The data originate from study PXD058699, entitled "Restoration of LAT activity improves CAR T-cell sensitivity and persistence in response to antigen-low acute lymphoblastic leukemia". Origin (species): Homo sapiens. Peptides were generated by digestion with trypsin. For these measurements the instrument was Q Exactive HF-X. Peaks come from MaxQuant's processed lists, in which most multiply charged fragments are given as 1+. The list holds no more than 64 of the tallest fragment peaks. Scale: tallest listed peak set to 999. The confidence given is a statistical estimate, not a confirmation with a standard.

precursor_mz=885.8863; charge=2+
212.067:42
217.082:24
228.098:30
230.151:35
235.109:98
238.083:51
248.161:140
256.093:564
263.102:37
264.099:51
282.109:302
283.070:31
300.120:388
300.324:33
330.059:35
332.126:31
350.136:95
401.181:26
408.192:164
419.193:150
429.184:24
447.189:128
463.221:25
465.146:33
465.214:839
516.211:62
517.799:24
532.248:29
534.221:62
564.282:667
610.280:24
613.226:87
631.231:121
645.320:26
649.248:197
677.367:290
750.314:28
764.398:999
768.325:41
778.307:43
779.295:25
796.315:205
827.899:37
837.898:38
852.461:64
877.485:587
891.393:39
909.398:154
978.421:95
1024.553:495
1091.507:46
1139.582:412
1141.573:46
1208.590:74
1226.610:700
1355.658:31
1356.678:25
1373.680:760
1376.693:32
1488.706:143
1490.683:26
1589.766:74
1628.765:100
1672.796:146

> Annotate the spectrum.
y2 at 248.161, y3 at 408.192, y4 at 465.214, y5 at 564.282, y6 at 677.367, y7 at 764.398, y8 at 877.485, y9 at 1024.553, y10 at 1139.582, y11 at 1226.610, y12 at 1373.680, y13 at 1488.706, y14 at 1589.766, b2 at 283.070, y2-H2O at 230.151, y12-H2O at 1355.658, b3-H3PO4 at 300.120, b4-H3PO4 at 447.189, b5-H3PO4 at 534.221, b6-H3PO4 at 649.248, b7-H3PO4 at 796.315, b8-H3PO4 at 909.398, b11-H3PO4 at 1208.590, internal TD at 217.082, internal FS at 235.109, internal DF at 263.102, internal DFS-H2O at 332.126, internal DFS at 350.136, internal SDFL at 463.221

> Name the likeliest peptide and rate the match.
1) T[+79.9663]TDFSDFLSIVGC[+57.0215]TK (prob. 90%)
2) TT[+79.9663]DFSDFLSIVGC[+57.0215]TK (prob. 10%)
These differ only in where the modification sits.

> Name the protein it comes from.
Cysteine and histidine-rich domain-containing protein 1 (CHORDC1, Q9UHD1), residues 47 to 61.

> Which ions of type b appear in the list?
b2.